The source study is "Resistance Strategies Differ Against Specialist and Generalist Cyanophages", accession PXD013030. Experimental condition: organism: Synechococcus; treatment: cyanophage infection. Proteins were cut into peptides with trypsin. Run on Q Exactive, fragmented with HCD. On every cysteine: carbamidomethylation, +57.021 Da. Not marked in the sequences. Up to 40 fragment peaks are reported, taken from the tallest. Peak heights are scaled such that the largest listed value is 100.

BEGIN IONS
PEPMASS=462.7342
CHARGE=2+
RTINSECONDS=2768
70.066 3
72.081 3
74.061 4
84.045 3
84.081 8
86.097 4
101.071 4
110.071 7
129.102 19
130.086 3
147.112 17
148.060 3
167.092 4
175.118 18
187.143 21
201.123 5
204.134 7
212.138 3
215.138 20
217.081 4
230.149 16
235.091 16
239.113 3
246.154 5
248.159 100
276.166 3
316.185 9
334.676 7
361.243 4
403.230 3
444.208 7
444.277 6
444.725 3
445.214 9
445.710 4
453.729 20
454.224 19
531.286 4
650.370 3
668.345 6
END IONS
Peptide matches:
1. QQHQLDR (99%)
Precursor mass error: -3.8 ppm | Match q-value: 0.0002 | Order not fixed by the main ion series: L5-D6
Peak annotations:
- imm. Q-NH3, 84.045
- imm. L/I, 86.097
- a1, 101.071
- imm. H, 110.071
- y1, 175.118
- b2-H2O, 239.113
- y5^2+, 334.676
- y3, 403.230
- parent-H2O^2+, 453.729
- parent-NH3^2+, 454.224
- y4, 531.286
- y5, 668.345